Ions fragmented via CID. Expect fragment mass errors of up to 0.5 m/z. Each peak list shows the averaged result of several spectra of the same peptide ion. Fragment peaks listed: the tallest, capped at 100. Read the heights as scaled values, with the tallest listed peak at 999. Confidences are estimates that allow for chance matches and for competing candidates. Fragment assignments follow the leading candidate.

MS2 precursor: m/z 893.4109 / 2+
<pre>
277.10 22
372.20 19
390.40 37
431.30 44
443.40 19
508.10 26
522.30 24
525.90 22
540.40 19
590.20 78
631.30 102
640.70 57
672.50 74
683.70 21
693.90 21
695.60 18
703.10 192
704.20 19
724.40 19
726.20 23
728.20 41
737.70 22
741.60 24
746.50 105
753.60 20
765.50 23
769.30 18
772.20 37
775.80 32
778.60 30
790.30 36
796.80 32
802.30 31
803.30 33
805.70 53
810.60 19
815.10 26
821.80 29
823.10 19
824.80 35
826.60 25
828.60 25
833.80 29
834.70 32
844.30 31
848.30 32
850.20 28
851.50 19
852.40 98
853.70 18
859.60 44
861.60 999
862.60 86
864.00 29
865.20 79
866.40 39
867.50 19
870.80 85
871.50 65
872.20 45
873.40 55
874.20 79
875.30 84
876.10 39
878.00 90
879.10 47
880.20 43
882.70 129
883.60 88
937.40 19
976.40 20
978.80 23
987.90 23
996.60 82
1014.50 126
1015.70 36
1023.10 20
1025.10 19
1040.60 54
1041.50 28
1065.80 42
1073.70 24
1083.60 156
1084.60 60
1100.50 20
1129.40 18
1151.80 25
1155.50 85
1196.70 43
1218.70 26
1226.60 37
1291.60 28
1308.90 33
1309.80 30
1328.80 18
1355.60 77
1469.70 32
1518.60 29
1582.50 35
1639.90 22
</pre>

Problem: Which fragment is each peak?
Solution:
y(4)+ 431.30
y(6)+ +AE 631.30
y(7)+ +D 746.50
y(9)+ +LH 996.60
y(10)+ +S 1083.60
y(11)+ +L 1196.70
b(5)+ 590.20
b(6)+ +L 703.10
b(7)+ +S 790.30
b(9)+ +LH 1040.60
b(10)+ +D 1155.50
b(11)+ +A 1226.60
b(12)+ +E 1355.60
b(13)+ +N 1469.70
b(15)+ +LG 1639.90
b(7)-H2O+ 772.20
a(8)+ 875.30
b(6)+ 13C 704.20
b(9)+ 13C 1041.50
y(10)+ 13C 1084.60

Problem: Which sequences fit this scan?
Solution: C(pyrocam)GIEM(ox)LSLHDAENLGK [99%]

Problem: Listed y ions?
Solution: y4, y6, y7, y9, y10 and y11.